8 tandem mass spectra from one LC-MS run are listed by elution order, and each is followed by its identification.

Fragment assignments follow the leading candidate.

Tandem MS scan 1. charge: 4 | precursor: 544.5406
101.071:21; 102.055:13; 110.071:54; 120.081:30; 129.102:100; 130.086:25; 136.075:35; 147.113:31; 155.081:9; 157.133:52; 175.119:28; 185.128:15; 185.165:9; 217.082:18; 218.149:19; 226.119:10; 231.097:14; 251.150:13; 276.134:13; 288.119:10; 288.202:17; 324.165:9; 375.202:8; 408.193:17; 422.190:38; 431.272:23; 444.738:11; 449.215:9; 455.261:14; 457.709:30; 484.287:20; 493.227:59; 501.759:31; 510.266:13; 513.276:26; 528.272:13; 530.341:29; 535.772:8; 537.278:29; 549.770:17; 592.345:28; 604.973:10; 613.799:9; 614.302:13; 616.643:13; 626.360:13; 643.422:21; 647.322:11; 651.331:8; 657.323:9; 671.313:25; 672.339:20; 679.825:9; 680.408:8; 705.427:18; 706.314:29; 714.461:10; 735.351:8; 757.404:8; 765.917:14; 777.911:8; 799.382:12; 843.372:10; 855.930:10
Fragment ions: y(1) = 147.11 | y(2) = 218.15 | y(5) = 592.35 | y(6) = 705.43 | b(3) = 449.22 | b(5) = 706.31 | b(6) = 843.37 | b(6) 2+ = 422.19 | b(7) 2+ = 457.71 | b(8) 2+ = 493.23 | b(9) 2+ = 549.77 | b(10) 2+ = 613.80 | b(11) 2+ = 671.31 | b(13) 3+ = 528.27 | y(1)-H2O = 129.10 | y(1)-NH3 = 130.09 | FQV internal = 375.20 | Q immonium = 101.07 | E immonium = 102.06 | H immonium = 110.07 | F immonium = 120.08 | Y immonium = 136.08 | b(10) 2+ isotope = 614.30
Proposed sequence: RYEQEHAAIQDKLFQVAK isolated at M+1
Confidence in the match: 0.99
Elemental formula: C97H152N28O29; Bond coverage: 12 of 17

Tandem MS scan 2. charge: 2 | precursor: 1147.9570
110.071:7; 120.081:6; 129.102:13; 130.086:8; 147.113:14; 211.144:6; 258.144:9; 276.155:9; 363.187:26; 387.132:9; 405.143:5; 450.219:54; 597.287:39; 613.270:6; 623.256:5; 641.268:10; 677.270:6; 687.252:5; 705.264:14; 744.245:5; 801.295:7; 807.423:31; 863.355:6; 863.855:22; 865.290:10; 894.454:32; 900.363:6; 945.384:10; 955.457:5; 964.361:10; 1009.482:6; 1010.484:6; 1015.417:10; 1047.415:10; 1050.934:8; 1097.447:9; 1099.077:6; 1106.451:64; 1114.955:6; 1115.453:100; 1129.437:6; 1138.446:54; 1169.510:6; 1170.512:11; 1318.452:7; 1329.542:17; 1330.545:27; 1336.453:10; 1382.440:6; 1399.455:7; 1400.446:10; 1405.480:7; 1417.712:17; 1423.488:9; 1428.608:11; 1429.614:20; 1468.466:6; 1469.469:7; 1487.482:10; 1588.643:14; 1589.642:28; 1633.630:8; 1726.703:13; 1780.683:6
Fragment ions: y(1) = 147.11 | y(2) = 276.16 | y(3) = 363.19 | y(4) = 450.22 | y(5) = 597.29 | y(7) = 807.42 | y(8) = 894.45 | y(9) = 1009.48 | y(10) = 1169.51 | y(11) = 1329.54 | y(12) = 1428.61 | y(13) = 1588.64 | y(14) 2+ = 863.36 | b(4) = 405.14 | b(6) = 705.26 | b(7) = 865.29 | b(8) = 964.36 | b(11) = 1399.46 | y(1)-H2O = 129.10 | y(1)-NH3 = 130.09 | y(2)-H2O = 258.14 | b(4)-H2O = 387.13 | b(6)-CH4SO = 641.27 | b(6)-H2O = 687.25 | b(7)-CH4SO = 801.30 | b(8)-CH4SO = 900.36 | b(12)-H2O = 1468.47 | a(6) = 677.27 | precursor-CH4SO 2+ = 1114.96 | precursor-NH3 2+ = 1138.45 | PL internal = 211.14 | H immonium = 110.07 | F immonium = 120.08 | y(14) 2+ isotope = 863.86 | y(9) isotope = 1010.48 | precursor-CH4SO 2+ isotope = 1115.45 | y(10) isotope = 1170.51 | y(11) isotope = 1330.55 | b(11) isotope = 1400.45 | y(12) isotope = 1429.61 | b(12)-H2O isotope = 1469.47 | y(13) isotope = 1589.64
Proposed sequence: EAGM(ox)YHC(cam)VC(cam)C(cam)DSPLFSSEK isolated at M+2
Confidence in the match: 0.99
Elemental formula: C94H141N25O34S4; Bond coverage: 14 of 18

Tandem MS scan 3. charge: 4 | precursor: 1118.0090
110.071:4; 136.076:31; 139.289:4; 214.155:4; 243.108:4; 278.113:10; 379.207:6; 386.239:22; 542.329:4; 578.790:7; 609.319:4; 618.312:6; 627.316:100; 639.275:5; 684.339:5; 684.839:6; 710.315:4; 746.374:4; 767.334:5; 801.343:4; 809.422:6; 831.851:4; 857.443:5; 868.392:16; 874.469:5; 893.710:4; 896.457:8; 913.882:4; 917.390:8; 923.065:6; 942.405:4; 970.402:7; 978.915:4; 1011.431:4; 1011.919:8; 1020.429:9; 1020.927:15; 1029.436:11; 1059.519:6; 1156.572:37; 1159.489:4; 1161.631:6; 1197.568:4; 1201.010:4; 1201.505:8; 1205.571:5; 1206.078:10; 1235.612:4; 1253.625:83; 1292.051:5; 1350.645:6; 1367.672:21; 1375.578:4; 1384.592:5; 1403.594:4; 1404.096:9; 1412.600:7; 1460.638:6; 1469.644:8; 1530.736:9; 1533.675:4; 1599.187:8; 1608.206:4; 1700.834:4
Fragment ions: y(4) = 386.24 | y(8) = 809.42 | y(9) = 896.46 | y(10) = 1059.52 | y(11) = 1156.57 | y(11) 2+ = 578.79 | y(12) = 1253.63 | y(12) 2+ = 627.32 | y(13) = 1367.67 | y(13) 2+ = 684.34 | y(14) = 1530.74 | y(16) = 1700.83 | y(22) 2+ = 1205.57 | b(3) = 379.21 | b(5) = 609.32 | b(6) = 746.37 | b(7) = 874.47 | b(16) 2+ = 978.92 | b(17) 2+ = 1029.44 | b(19) 2+ = 1159.49 | b(23) 3+ = 923.07 | b(24) 2+ = 1412.60 | y(12)-H2O = 1235.61 | y(12)-H2O 2+ = 618.31 | y(13)-NH3 = 1350.65 | b(7)-NH3 = 857.44 | b(14)-NH3 2+ = 831.85 | b(16)-NH3 2+ = 970.40 | b(17)-H2O 2+ = 1020.43 | b(17)-NH3 2+ = 1020.93 | b(20)-H2O 2+ = 1201.01 | b(20)-NH3 2+ = 1201.51 | b(23)-NH3 2+ = 1375.58 | b(24)-H2O 2+ = 1403.59 | b(24)-NH3 2+ = 1404.10 | b(25)-NH3 2+ = 1460.64 | b(27)-NH3 2+ = 1599.19 | a(2) = 214.16 | NAG internal = 243.11 | YN internal = 278.11 | PYTYN internal = 639.28 | PYTYNA internal = 710.32 | H immonium = 110.07 | Y immonium = 136.08 | y(13) 2+ isotope = 684.84 | y(22) 2+ isotope = 1206.08
Proposed sequence: QIHMVHKPDDDTDM(ox)YNTPYTYNAGLYNPPYSAQSHPAAK isolated at M+2
Confidence in the match: 0.85
Other possibilities: something else [0.15]
Elemental formula: C197H284N52O64S2; Bond coverage: 17 of 38

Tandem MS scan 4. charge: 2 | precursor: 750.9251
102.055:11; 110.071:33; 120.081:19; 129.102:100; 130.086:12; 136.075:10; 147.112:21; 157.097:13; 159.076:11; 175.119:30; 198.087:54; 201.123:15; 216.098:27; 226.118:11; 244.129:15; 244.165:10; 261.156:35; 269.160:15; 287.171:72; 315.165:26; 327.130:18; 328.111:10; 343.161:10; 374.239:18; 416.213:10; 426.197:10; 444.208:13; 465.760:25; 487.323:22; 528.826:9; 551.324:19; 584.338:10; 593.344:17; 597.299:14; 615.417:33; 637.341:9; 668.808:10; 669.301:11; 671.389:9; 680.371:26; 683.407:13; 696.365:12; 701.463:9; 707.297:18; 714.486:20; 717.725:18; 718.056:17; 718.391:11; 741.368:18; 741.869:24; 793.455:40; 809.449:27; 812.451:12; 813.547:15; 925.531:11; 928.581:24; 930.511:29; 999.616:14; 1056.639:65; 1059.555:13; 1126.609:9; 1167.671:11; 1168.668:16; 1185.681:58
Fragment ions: y(1) = 147.11 | y(2) = 261.16 | y(3) = 374.24 | y(4) = 487.32 | y(5) = 615.42 | y(6) = 714.49 | y(7) = 813.55 | y(8) = 928.58 | y(9) = 999.62 | y(10) = 1056.64 | y(10) 2+ = 528.83 | y(11) = 1185.68 | y(11) 2+ = 593.34 | y(13) 2+ = 671.39 | b(2) = 159.08 | b(3) = 216.10 | b(4) = 315.17 | b(5) = 444.21 | b(12) = 1126.61 | y(1)-H2O = 129.10 | y(1)-NH3 = 130.09 | y(2)-NH3 = 244.13 | y(11)-H2O = 1167.67 | y(11)-H2O 2+ = 584.34 | b(3)-H2O = 198.09 | b(5)-H2O = 426.20 | a(4) = 287.17 | a(5) = 416.21 | GV internal = 157.10 | GVEG internal = 343.16 | E immonium = 102.06 | y(11)-H2O isotope = 1168.67
Proposed sequence: ASGVEGADVVKLLNK isolated at M+1
Confidence in the match: 0.99
Elemental formula: C65H114N18O22; Bond coverage: 13 of 14

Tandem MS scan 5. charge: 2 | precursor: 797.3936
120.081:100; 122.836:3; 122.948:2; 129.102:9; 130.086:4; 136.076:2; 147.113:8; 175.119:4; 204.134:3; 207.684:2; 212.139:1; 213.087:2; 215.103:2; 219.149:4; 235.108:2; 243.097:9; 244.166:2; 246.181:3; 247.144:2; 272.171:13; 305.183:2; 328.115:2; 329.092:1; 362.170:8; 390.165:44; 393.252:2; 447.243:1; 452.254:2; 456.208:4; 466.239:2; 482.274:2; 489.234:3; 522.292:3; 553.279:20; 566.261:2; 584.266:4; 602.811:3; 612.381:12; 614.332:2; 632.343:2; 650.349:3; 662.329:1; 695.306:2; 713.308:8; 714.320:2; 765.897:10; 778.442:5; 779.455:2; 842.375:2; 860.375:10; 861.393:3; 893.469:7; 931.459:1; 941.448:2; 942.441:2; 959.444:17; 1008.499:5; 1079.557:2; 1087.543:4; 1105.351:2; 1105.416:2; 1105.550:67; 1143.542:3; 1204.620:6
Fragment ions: y(1) = 147.11 | y(2) = 246.18 | y(3) = 393.25 | y(4) = 522.29 | y(5) = 650.35 | y(6) = 778.44 | y(7) = 893.47 | y(7) 2+ = 447.24 | y(8) = 1008.50 | y(9) = 1105.55 | y(9) 2+ = 553.28 | y(10) = 1204.62 | y(10) 2+ = 602.81 | b(2) = 243.10 | b(3) = 390.17 | b(4) = 489.23 | y(1)-H2O = 129.10 | y(1)-NH3 = 130.09 | y(5)-H2O = 632.34 | y(9)-H2O = 1087.54 | a(2) = 215.10 | a(3) = 362.17 | PD internal = 213.09 | VF-CO internal = 219.15 | VF internal = 247.14 | PDD internal = 328.12 | PDDK internal = 456.21 | PDDKQ internal = 584.27 | PDDKQE internal = 713.31 | F immonium = 120.08
Proposed sequence: (fo)-DVFVPDDKQEFVK
Confidence in the match: 0.85
Other possibilities: something else [0.15]
Elemental formula: C73H108N16O24; Precursor mass error: +0.3 ppm; Bond coverage: 11 of 12

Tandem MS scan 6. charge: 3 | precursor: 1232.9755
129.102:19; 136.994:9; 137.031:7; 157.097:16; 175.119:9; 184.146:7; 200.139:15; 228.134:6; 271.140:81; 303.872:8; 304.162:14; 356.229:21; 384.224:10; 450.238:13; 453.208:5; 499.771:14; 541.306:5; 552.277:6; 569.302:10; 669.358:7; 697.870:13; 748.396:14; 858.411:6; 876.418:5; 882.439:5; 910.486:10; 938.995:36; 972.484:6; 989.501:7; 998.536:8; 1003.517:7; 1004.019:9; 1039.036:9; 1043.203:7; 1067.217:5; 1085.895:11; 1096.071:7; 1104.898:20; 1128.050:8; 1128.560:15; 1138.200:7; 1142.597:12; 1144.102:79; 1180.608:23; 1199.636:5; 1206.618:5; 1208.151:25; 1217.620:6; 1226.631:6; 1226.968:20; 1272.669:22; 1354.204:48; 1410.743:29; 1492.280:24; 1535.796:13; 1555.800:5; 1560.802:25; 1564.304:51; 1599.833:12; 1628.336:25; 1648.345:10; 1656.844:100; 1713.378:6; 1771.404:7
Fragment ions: y(1) = 175.12 | y(2) = 304.16 | y(8) 2+ = 450.24 | y(9) = 998.54 | y(9) 2+ = 499.77 | y(12) 2+ = 669.36 | y(13) 2+ = 697.87 | y(14) 2+ = 748.40 | y(17) 2+ = 910.49 | y(18) 2+ = 939.00 | y(19) 2+ = 1003.52 | y(20) 2+ = 1039.04 | y(22) 2+ = 1144.10 | y(23) 2+ = 1208.15 | y(24) 2+ = 1272.67 | y(25) 2+ = 1354.20 | y(26) 2+ = 1410.74 | y(27) 2+ = 1492.28 | y(28) 2+ = 1535.80 | y(29) 2+ = 1564.30 | y(30) 2+ = 1599.83 | y(31) 2+ = 1628.34 | y(32) 2+ = 1656.84 | y(33) 2+ = 1713.38 | y(33) 3+ = 1142.60 | y(34) 3+ = 1180.61 | b(2) = 157.10 | b(3) = 271.14 | b(4) = 384.22 | b(7) = 569.30 | b(10) = 876.42 | b(11) = 989.50 | y(8)-NH3 = 882.44 | y(23)-NH3 2+ = 1199.64 | y(29)-NH3 2+ = 1555.80 | y(32)-NH3 2+ = 1648.35 | b(7)-NH3 = 552.28 | b(10)-H2O = 858.41 | b(11)-NH3 = 972.48 | a(2) = 129.10 | a(4) = 356.23 | a(7) = 541.31 | precursor-H2O 3+ = 1226.63 | precursor-NH3 3+ = 1226.97 | NI-CO internal = 200.14 | NI internal = 228.13 | y(19) 2+ isotope = 1004.02
Proposed sequence: GVNIGGAGSYIYEKPLAEGPQVTGPIEVPAARAEER isolated at M+1
Confidence in the match: 0.99
Elemental formula: C163H259N45O53; Bond coverage: 24 of 35

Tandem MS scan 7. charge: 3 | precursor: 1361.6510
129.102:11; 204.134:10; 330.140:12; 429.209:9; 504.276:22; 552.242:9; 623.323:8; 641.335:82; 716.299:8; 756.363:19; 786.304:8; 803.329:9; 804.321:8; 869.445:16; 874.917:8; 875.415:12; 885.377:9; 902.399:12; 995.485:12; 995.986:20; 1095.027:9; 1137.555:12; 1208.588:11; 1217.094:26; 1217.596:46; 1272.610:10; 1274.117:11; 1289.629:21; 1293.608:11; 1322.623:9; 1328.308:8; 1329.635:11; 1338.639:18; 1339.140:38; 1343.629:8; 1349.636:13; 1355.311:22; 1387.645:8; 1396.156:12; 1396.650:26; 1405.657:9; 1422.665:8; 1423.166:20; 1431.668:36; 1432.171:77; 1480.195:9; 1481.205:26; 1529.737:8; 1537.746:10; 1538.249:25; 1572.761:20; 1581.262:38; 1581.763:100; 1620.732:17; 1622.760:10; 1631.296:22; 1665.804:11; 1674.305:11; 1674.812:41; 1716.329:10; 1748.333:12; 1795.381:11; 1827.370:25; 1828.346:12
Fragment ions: y(2) = 204.13 | y(5) = 504.28 | y(6) = 641.34 | y(7) = 756.36 | y(8) = 869.45 | y(11) = 1289.63 | y(14) = 1620.73 | y(15) 2+ = 874.92 | y(18) 2+ = 995.49 | y(20) 2+ = 1095.03 | y(22) 2+ = 1217.09 | y(23) 2+ = 1274.12 | y(24) 2+ = 1338.64 | y(25) 2+ = 1396.16 | y(26) 2+ = 1431.67 | y(27) 2+ = 1481.21 | y(28) 2+ = 1537.75 | y(29) 2+ = 1581.26 | y(31) 2+ = 1674.31 | b(5) = 429.21 | b(15) = 1405.66 | b(27) 2+ = 1339.14 | b(28) 2+ = 1396.65 | y(1)-H2O = 129.10 | y(6)-H2O = 623.32 | y(22)-NH3 2+ = 1208.59 | y(24)-H2O 2+ = 1329.64 | y(26)-H2O 2+ = 1422.67 | y(26)-NH3 2+ = 1423.17 | y(29)-NH3 2+ = 1572.76 | y(31)-NH3 2+ = 1665.80 | b(8)-H2O = 716.30 | b(9)-H2O = 803.33 | b(9)-NH3 = 804.32 | b(10)-H2O = 902.40 | b(15)-H2O = 1387.65 | precursor-NH3 3+ = 1355.31 | SNGA internal = 330.14 | y(15) 2+ isotope = 875.42 | y(18) 2+ isotope = 995.99 | y(22) 2+ isotope = 1217.60 | y(26) 2+ isotope = 1432.17 | y(28) 2+ isotope = 1538.25 | y(29) 2+ isotope = 1581.76 | y(31) 2+ isotope = 1674.81
Proposed sequence: VSNGAGTM(ox)SVSLVADENPFAQGALKSEDC(cam)FILDHGKDGK isolated at M+2
Confidence in the match: 0.99
Elemental formula: C173H274N48O62S2; Bond coverage: 21 of 38

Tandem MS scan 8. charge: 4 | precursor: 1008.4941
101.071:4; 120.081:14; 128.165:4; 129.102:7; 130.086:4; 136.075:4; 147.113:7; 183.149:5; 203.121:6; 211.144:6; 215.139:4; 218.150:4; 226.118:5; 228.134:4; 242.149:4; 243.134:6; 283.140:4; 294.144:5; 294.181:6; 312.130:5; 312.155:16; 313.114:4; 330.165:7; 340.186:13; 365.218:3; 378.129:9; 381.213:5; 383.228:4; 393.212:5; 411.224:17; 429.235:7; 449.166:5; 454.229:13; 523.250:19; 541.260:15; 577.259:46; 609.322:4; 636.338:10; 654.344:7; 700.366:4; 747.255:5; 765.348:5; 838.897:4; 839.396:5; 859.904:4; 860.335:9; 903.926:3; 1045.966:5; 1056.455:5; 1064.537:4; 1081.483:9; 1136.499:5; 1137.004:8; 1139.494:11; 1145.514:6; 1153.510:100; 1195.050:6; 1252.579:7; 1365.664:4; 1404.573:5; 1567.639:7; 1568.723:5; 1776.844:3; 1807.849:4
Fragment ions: y(1) = 147.11 | y(2) = 294.18 | y(9) = 1056.46 | y(10) = 1153.51 | y(10) 2+ = 577.26 | y(16) 2+ = 903.93 | b(2) = 243.13 | b(3) = 330.17 | b(4) = 429.24 | b(6) = 654.34 | b(12) = 1064.54 | y(1)-H2O = 129.10 | y(1)-NH3 = 130.09 | y(25)-H2O 2+ = 1365.66 | b(3)-H2O = 312.16 | b(4)-H2O = 411.22 | b(6)-H2O = 636.34 | a(2) = 215.14 | PL-CO internal = 183.15 | PL internal = 211.14 | PQ internal = 226.12 | IN internal = 228.13 | PQG internal = 283.14 | PLE internal = 340.19 | PLEN internal = 454.23 | PLENS internal = 541.26 | Q immonium = 101.07 | F immonium = 120.08
Proposed sequence: ELSVPQGPGAGAESTGEIINNTVPLENSIPGNC(cam)C(cam)SALFK isolated at M+3
Confidence in the match: 0.85
Other possibilities: something else [0.15]
Elemental formula: C171H275N47O61S2; Bond coverage: 10 of 38

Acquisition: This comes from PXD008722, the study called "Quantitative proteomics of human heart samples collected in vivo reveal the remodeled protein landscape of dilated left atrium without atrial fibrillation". The sample was taken from Homo sapiens. The sample: material: right atrium biopsy; clinical group: mitral valve regurgitation; fraction: 9. Digestion was done with trypsin. Tandem mass spectra were obtained on Q Exactive by means of HCD fragmentation.